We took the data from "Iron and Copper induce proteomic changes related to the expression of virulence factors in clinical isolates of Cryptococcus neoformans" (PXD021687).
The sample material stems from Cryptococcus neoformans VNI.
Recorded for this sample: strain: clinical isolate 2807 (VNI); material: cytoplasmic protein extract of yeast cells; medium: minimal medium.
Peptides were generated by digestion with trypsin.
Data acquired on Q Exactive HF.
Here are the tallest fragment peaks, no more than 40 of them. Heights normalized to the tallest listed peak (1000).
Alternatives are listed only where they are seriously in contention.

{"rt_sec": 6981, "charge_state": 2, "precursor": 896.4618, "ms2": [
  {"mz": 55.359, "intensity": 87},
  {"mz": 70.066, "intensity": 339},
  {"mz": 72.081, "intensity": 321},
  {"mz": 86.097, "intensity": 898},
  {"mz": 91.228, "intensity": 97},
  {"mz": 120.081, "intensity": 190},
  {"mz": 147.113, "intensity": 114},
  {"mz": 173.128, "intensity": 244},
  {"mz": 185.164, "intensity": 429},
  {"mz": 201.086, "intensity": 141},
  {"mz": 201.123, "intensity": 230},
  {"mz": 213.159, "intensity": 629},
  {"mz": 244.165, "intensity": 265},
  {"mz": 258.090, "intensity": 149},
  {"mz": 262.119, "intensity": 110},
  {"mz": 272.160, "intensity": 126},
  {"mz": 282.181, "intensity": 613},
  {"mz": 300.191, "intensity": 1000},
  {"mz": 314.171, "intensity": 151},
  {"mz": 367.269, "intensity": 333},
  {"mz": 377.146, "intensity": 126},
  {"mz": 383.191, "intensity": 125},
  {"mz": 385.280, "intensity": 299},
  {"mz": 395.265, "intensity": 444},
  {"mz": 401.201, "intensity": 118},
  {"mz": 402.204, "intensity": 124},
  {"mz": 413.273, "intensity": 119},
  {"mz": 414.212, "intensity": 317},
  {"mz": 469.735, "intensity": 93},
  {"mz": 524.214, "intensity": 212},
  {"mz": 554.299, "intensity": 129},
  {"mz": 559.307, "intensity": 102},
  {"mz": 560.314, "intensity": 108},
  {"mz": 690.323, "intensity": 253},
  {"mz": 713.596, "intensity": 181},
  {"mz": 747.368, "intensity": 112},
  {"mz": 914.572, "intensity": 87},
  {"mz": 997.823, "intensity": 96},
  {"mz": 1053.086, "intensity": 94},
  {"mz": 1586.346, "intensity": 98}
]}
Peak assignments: y1 +K = 147.113 | y2 +P = 244.165 | y11++ = 690.323 | b2 +LV = 213.159 | b3 +S = 300.191 | b4 +L = 413.273 | b3-H2O = 282.181 | b4-H2O = 395.265 | a2 = 185.164 | a4 = 385.280 | int SL-CO = 173.128 | int SL = 201.123 | int PC(cam) = 258.090 | int FN = 262.119 | imm. P = 70.066 | imm. V = 72.081 | imm. L/I = 86.097 | imm. F = 120.081
Best candidate: LVSLPC(cam)FEVFNNQPK
Match confidence: strong, 90%
Runners-up: -
Theoretical neutral mass: 1790.9025 Da; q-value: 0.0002; Protein's organism: Cryptococcus neoformans; Observed mass: 1790.909 Da; Residues the ladder does not order: L1-V2, P5-Q13